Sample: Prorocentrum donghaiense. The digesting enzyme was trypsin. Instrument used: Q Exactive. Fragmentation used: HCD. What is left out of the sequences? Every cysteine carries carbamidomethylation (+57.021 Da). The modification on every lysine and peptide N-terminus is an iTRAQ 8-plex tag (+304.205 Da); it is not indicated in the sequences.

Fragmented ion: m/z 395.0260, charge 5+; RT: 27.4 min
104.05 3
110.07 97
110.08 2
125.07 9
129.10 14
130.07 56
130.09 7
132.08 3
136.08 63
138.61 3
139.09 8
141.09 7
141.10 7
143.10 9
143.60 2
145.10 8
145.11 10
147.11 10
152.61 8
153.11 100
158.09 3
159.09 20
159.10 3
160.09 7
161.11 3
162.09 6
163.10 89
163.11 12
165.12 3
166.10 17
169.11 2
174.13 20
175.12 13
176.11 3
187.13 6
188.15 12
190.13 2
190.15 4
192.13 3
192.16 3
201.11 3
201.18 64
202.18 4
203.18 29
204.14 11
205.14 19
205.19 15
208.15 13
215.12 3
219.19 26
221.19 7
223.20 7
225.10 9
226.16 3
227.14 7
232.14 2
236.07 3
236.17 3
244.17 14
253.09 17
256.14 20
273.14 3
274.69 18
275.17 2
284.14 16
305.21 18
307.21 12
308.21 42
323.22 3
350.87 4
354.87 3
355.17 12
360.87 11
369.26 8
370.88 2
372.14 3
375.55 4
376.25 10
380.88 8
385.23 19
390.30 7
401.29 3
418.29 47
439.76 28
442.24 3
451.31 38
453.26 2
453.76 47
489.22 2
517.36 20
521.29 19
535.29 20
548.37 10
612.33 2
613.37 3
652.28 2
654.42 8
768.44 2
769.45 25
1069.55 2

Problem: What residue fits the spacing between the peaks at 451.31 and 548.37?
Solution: The distance between the peaks is 97.06, which fits the residue mass of proline (P), 97.05.

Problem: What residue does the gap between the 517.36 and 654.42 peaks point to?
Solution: With a residue mass of 137.06, histidine (H) matches the gap of 137.06.

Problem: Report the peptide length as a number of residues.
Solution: 11 residues long.

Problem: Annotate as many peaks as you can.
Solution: 451.31 = y1 | 548.37 = y2 | 274.69 = y2(2+) | 418.29 = b1 | 517.36 = b2 | 654.42 = b3 | 769.45 = b4 | 385.23 = b4(2+) | 453.76 = b5(2+) | 1069.55 = b6 | 535.29 = b6(2+) | 390.30 = a1 | 355.17 = internal PWA | 489.22 = internal VHDH | 110.07 = imm. H | 136.08 = imm. Y | 159.09 = imm. W | 305.21 = intact tag

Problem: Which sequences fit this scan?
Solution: IVHDHYPWAPK
Posterior probability: 99%